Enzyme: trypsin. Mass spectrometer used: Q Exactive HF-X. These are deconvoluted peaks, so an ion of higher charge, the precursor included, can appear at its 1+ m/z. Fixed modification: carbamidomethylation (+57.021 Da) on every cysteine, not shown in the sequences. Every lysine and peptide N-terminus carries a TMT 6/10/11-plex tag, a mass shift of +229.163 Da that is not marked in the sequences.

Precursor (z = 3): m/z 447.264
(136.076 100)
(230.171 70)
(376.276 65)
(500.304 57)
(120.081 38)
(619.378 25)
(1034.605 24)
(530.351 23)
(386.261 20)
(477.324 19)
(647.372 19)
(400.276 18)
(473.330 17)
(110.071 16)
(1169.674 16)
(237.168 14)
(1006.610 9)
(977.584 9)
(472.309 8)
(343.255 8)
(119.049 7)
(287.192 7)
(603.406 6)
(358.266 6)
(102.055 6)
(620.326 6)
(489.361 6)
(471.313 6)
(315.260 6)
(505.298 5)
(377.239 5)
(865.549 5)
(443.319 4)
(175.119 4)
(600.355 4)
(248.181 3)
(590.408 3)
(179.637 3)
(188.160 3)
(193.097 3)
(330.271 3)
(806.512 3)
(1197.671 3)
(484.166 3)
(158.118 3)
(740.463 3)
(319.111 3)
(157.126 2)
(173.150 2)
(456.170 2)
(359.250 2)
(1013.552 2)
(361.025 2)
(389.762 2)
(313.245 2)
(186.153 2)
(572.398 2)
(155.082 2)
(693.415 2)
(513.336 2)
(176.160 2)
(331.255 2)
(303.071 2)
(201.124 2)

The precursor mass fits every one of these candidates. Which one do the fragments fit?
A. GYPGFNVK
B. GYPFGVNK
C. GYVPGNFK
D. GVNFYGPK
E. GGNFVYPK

D
Ion types: b and y; matched: 2 for A, 2 for B, 2 for C, 9 for D and 4 for E.

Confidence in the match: high, 99%
Interpreted peaks:
m/z 120.081: Imm-F
m/z 136.076: Imm-Y
m/z 155.082: internal-GP
m/z 230.171: cleaved tag
m/z 237.168: y2++
m/z 287.192: b1
m/z 358.266: a2
m/z 359.250: y1-NH3
m/z 376.276: y1
m/z 386.261: b2
m/z 472.309: a3
m/z 473.330: y2
m/z 500.304: b3
m/z 530.351: y3
m/z 619.378: a4
m/z 647.372: b4
m/z 693.415: y4